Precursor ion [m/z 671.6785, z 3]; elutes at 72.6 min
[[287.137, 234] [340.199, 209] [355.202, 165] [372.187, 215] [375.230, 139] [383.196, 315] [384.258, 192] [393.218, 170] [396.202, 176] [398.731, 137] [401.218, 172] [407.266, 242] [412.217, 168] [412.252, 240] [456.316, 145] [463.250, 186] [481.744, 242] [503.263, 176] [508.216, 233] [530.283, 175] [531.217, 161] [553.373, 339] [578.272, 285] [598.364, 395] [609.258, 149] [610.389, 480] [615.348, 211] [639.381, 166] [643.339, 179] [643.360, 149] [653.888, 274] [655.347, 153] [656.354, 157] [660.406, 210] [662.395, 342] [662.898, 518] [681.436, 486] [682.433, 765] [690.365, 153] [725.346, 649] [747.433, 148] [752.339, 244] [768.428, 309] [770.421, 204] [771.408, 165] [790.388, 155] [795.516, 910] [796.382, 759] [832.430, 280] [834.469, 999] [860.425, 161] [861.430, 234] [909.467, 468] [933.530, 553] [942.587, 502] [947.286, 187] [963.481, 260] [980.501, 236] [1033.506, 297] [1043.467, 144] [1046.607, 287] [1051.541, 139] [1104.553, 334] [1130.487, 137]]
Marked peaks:
  463.25 y5
  578.27 y6 +D
  725.35 y7 +F
  796.38 y8 +A
  909.47 y9 +L
  980.50 y10 +A
  1051.54 y11 +A
  752.34 b7
  481.74 b9++ +PL
  1033.51 b10 +A
  1104.55 b11 +A
  963.48 y10-NH3
  508.22 internal-PAHDS
Proposed sequence: MIPAHDSPLAALAFDASGTK (confidence 90%)
Modifications: none
Precursor error: +4.9 ppm
Protein's organism: Homo sapiens
Peptide ends: one end was not made by the enzyme

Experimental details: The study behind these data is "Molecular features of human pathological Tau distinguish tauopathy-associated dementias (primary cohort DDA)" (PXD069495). The material is from Homo sapiens. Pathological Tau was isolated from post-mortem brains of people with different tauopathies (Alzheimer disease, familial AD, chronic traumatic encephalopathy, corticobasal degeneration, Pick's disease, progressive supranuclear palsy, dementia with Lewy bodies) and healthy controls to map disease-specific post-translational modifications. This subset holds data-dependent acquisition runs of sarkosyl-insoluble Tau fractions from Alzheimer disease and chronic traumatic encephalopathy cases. The sample: material: cerebral cortex; clinical group: chronic traumatic encephalopathy; extract: sarkosyl-insoluble fraction. Enzyme used for proteolysis: trypsin. Mass spectrometer used: timsTOF Pro.